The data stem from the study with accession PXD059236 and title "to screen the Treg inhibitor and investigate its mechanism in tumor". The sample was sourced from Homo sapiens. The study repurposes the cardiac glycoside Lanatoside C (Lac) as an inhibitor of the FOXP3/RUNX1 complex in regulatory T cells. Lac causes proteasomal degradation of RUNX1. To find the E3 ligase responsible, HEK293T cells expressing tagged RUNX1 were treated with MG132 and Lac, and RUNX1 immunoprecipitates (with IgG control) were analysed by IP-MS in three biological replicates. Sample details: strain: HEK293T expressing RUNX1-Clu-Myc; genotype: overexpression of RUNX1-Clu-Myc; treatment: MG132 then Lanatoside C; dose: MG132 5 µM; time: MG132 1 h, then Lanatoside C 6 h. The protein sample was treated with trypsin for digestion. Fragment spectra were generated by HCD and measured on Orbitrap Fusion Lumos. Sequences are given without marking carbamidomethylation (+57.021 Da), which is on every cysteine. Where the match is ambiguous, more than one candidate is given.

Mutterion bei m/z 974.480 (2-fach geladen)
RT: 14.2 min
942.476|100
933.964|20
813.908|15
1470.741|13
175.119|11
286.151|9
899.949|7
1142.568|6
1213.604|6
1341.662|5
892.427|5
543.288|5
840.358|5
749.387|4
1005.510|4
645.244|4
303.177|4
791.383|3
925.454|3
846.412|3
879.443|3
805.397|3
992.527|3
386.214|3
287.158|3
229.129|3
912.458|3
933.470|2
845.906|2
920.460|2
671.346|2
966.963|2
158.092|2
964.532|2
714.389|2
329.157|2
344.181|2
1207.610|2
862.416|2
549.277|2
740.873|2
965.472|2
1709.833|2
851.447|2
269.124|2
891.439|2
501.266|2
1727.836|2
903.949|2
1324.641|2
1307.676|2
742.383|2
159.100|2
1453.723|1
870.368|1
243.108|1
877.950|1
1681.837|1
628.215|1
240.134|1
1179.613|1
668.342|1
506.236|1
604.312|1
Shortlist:
  KEERQAHLTNQYM(+15.99)QR [99%]
Molecular formula: C80H130N28O27S
Calculated monoisotopic mass: 1946.9381 Da
Share of listed intensity explained: 67%
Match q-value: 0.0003
Taxon: Homo sapiens
Residues the ladder does not order: K1-E2, E3-R4, T9-N10, Y12-M13
Fragment assignments:
158.09  y1-NH3+
175.12  y1+
240.13  b2-H2O+
286.15  y2-NH3+
303.18  y2+
386.21  y3-CH4SO+
543.29  b4+
549.28  y4-CH4SO+
604.31  b10++
668.34  b11++
671.35  b5+
714.39  a6+
740.87  b12-H2O++
742.38  b6+
791.38  y6-CH4SO+
813.91  y13-CH4SO++
845.91  y13++
846.41  y13++ isotope
851.45  a7+
862.42  b7-NH3+
879.44  b7+
892.43  y7-CH4SO+
942.48  prec-CH4SO++
964.53  a8+
965.47  prec-H2O++
992.53  b8+
1005.51  y8-CH4SO+
1142.57  y9-CH4SO+
1207.61  b10+
1213.60  y10-CH4SO+
1341.66  y11-CH4SO+
1709.83  b14-CH4SO+